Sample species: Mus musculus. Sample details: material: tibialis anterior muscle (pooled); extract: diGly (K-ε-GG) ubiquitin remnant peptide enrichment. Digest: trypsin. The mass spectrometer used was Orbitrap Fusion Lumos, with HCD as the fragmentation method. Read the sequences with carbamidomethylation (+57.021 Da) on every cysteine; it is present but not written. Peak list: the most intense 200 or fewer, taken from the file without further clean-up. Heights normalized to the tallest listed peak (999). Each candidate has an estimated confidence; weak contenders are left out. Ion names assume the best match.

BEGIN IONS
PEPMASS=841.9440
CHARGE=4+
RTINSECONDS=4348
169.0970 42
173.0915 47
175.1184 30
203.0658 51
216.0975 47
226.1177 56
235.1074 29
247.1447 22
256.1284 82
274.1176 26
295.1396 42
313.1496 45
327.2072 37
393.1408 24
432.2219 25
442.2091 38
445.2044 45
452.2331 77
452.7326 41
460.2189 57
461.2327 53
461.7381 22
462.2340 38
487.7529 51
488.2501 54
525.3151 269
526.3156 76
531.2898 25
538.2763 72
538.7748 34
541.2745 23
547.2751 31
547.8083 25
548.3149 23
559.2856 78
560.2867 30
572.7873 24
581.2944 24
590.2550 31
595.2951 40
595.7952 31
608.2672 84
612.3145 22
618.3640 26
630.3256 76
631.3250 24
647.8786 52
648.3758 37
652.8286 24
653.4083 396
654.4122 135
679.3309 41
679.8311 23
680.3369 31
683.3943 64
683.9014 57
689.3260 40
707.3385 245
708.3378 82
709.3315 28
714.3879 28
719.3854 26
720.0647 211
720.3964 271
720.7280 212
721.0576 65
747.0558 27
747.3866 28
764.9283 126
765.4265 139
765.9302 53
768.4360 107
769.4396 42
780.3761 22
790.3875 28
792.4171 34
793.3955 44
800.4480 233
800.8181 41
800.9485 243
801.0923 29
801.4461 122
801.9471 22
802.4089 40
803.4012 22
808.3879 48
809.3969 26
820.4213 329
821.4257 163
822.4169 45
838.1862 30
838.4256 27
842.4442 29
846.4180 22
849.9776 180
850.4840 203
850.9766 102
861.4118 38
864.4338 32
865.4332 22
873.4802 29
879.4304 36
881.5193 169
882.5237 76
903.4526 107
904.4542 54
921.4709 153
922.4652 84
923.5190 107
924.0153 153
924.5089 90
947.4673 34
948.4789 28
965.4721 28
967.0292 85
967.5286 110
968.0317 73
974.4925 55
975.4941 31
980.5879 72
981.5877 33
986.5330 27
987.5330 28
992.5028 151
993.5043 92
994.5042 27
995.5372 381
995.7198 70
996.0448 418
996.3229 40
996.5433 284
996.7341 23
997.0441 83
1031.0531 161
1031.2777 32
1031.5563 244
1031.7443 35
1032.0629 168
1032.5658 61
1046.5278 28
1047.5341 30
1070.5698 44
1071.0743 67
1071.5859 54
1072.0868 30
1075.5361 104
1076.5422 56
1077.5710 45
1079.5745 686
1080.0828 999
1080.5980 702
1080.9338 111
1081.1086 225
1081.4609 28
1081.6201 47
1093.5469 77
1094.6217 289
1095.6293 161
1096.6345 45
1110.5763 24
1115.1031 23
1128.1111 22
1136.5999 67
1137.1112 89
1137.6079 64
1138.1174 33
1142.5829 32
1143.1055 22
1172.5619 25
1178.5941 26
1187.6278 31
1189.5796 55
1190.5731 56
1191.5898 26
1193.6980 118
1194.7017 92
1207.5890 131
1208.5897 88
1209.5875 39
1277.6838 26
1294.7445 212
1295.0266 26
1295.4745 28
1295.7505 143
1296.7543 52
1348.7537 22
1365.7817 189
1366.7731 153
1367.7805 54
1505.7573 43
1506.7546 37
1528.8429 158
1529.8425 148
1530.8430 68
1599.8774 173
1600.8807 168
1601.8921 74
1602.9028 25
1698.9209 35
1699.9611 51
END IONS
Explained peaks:
| m/z | ion |
|---|---|
| 175.12 | y1 +R |
| 525.32 | y5 |
| 653.41 | y6 +K |
| 327.21 | y6++ |
| 768.44 | y7 +D |
| 881.52 | y8 +L |
| 980.59 | y9 +V |
| 1094.62 | y10 +N |
| 547.81 | y10++ |
| 1193.70 | y11 +V |
| 1294.74 | y12 +T |
| 647.88 | y12++ |
| 1365.78 | y13 +A |
| 683.39 | y13++ |
| 1528.84 | y14 +Y |
| 764.93 | y14++ |
| 1599.88 | y15 +A |
| 800.45 | y15++ |
| 1698.92 | y16 +V |
| 849.98 | y16++ |
| 923.52 | y17++ +F |
| 967.03 | y18++ +S |
| 995.54 | y19++ +G |
| 1031.05 | y20++ +A |
| 1079.57 | y21++ +P |
| 720.06 | y21+++ |
| 1136.60 | y22++ +N |
| 203.07 | b2 +SD |
| 445.20 | b5 +GGK |
| 608.27 | b6 +Y |
| 707.34 | b7 +V |
| 820.42 | b8 +I |
| 921.47 | b9 +T |
| 461.23 | b9++ |
| 992.50 | b10 +A |
| 1093.55 | b11 +T |
| 547.28 | b11++ |
| 1207.59 | b12 +N |
| 652.83 | b13++ +P |
| 1348.75 | y13-NH3 |
| 986.53 | y19-H2O++ |
| 1070.57 | y21-H2O++ |
| 1071.07 | y21-NH3++ |
| 1128.11 | y22-NH3++ |
| 590.26 | b6-H2O |
| 689.33 | b7-H2O |
| 802.41 | b8-H2O |
| 803.40 | b8-NH3 |
| 903.45 | b9-H2O |
| 452.23 | b9-H2O++ |
| 974.49 | b10-H2O |
| 487.75 | b10-H2O++ |
| 488.25 | b10-NH3++ |
| 1075.54 | b11-H2O |
| 538.28 | b11-H2O++ |
| 1189.58 | b12-H2O |
| 1190.57 | b12-NH3 |
| 595.30 | b12-H2O++ |
| 679.33 | b14-H2O++ |
| 169.10 | PA internal |
| 173.09 | TA internal |
| 216.10 | TN internal |
| 226.12 | PAG internal |
| 235.11 | SF internal |
| 247.14 | FV internal |
| 295.14 | TNP-H2O internal |
| 313.15 | TNP internal |
| 460.22 | PAGSF internal |
| 559.29 | PAGSFV internal |
| 452.73 | b9-H2O++ isotope |
| 461.74 | b9++ isotope |
| 526.32 | y5 isotope |
| 538.77 | b11-H2O++ isotope |
| 548.31 | y10++ isotope |
| 560.29 | PAGSFV internal isotope |
| 595.80 | b12-H2O++ isotope |
| 648.38 | y12++ isotope |
| 654.41 | y6 isotope |
| 679.83 | b14-H2O++ isotope |
| 680.34 | b14-H2O++ 2nd isotope |
| 683.90 | y13++ isotope |
| 708.34 | b7 isotope |
| 720.40 | y21+++ isotope |
| 720.73 | y21+++ 2nd isotope |
| 721.06 | y21+++ 3rd isotope |
| 765.43 | y14++ isotope |
| 765.93 | y14++ 2nd isotope |
| 769.44 | y7 isotope |
| 800.95 | y15++ isotope |
| 801.45 | y15++ 2nd isotope |
| 801.95 | y15++ 3rd isotope |
| 821.43 | b8 isotope |
| 850.48 | y16++ isotope |
| 882.52 | y8 isotope |
| 904.45 | b9-H2O isotope |
| 924.02 | y17++ isotope |
| 924.51 | y17++ 2nd isotope |
| 967.53 | y18++ isotope |
| 968.03 | y18++ 2nd isotope |
| 975.49 | b10-H2O isotope |
| 981.59 | y9 isotope |
| 993.50 | b10 isotope |
| 994.50 | b10 2nd isotope |
| 996.04 | y19++ isotope |
| 996.54 | y19++ 2nd isotope |
| 997.04 | y19++ 3rd isotope |
| 1031.56 | y20++ isotope |
| 1032.06 | y20++ 2nd isotope |
| 1032.57 | y20++ 3rd isotope |
| 1076.54 | b11-H2O isotope |
| 1080.08 | y21++ isotope |
| 1095.63 | y10 isotope |
| 1096.63 | y10 2nd isotope |
| 1137.11 | y22++ isotope |
| 1137.61 | y22++ 2nd isotope |
| 1138.12 | y22++ 3rd isotope |
| 1194.70 | y11 isotope |
| 1208.59 | b12 isotope |
| 1209.59 | b12 2nd isotope |
| 1295.75 | y12 isotope |
| 1296.75 | y12 2nd isotope |
| 1529.84 | y14 isotope |
| 1530.84 | y14 2nd isotope |
| 1600.88 | y15 isotope |
| 1601.89 | y15 2nd isotope |
| 1602.90 | y15 3rd isotope |
Rank 1: SDGGKYVITATNPAGSFVAYATVNVLDKPGPVR
Confidence: 0.99
Also possible: -
Mods: none; Formula: C151H238N40O47; Error: +0.2 ppm; Share of listed intensity explained: 79%; Bond coverage: 26 of 32; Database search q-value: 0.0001; Source protein: Titin (Ttn, A2ASS6); Protein positions: 20058-20090; Observed mass: 3363.747 Da; Order not shown by the fragments: S1-D2, G3-K5, P29-V32